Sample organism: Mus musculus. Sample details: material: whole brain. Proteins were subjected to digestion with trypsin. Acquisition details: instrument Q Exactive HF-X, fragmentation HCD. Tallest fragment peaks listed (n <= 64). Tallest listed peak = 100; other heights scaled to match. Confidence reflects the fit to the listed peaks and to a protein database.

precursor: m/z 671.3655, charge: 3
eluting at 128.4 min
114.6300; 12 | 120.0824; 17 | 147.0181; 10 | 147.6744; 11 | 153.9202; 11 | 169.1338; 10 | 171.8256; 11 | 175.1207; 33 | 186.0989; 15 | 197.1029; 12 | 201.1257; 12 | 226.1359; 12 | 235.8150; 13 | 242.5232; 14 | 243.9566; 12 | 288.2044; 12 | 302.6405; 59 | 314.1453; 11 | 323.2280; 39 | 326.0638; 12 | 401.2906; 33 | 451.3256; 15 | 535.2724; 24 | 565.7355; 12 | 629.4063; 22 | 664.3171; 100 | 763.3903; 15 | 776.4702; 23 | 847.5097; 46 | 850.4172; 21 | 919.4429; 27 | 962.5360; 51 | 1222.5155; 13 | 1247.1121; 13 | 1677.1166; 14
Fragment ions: 664.3171: b3, 962.5360: y8, 847.5097: y7, 175.1207: y1, 401.2906: y3, 919.4429: b6-H2O, 535.2724: b2, 776.4702: y6, 629.4063: y5, 850.4172: b5, 120.0824: imm. F, 763.3903: b4, 201.1257: internal SL, 288.2044: y2
Leading candidate: (tmtpro)-N(deam)DEVSSLDAFLDLIR (very likely, 95%)
Formula: C82[13C]7H143N19[15N]2O31 | Theoretical neutral mass: 2011.0434 Da | Mass error: +15.5 ppm | Matched intensity: 57% | Protein match: Excitatory amino acid transporter 2 (Slc1a2, P43006) | Protein's organism: Mus musculus | Measured neutral mass: 2011.075 Da | Order not fixed by the main ion series: N1-D2, S6-L7, L11-D12